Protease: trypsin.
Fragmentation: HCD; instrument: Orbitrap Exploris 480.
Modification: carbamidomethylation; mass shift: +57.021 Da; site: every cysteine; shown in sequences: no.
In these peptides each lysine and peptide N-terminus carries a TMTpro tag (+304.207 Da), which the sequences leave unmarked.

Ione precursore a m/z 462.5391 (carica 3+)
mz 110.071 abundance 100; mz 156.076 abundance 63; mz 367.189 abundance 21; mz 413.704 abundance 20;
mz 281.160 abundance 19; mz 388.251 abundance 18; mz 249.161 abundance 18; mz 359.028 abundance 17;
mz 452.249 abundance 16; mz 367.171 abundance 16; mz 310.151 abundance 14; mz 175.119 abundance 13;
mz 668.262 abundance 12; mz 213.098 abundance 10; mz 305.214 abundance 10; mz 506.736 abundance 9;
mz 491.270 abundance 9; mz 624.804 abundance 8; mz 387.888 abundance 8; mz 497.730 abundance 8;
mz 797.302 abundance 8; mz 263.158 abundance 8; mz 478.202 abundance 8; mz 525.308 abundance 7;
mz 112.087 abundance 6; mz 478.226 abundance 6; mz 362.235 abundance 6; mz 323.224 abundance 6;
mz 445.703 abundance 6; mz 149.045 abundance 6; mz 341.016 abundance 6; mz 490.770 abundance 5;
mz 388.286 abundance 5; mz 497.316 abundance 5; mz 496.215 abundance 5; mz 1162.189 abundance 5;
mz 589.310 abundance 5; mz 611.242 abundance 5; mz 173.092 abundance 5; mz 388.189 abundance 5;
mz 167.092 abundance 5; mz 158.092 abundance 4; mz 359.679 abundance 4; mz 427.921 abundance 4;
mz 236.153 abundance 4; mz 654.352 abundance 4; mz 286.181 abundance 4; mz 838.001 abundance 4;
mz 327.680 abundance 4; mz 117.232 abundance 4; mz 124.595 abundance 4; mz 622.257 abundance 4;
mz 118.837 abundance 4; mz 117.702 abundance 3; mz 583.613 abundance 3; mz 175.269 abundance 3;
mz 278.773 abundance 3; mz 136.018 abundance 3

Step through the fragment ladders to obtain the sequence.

The neutral mass is 1384.595 Da for the 3+ precursor at m/z 462.5391.

The y ions, taken from the C-terminus, build up from water plus a proton (19.018):
y1 156.076: +137.058 = H
y2 213.098: +57.022 = G
y3 310.151: +97.053 = P
y4 367.171: +57.020 = G
y5 496.215: +129.044 = E
y6 611.242: +115.027 = D
y7 668.262: +57.020 = G
y8 797.302: +129.040 = E
MH+ - last y ion: 588.30 = a gap that could be H + M(+15.99), after taking off the terminal +304.21

Reading from the N-terminal end, the b series starts at a proton (1.007):
b1 452.249: +451.242 = M(+15.99) with the terminal +304.21
b2 589.310: +137.061 = H

For the matched peptide, M[+15.9949]HEGDEGPGH, the calculated mass is 1384.600 Da.

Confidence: confident, 99%
Explained peaks: 110.071 immonium H, 156.076 y1, 213.098 y2, 305.214 whole tag, 310.151 y3, 359.679 b3++, 367.171 y4, 388.189 b4++, 445.703 b5++, 452.249 b1, 478.202 y5-H2O, 496.215 y5, 525.308 b2-CH4SO, 589.310 b2, 611.242 y6, 654.352 b3-CH4SO, 668.262 y7, 797.302 y8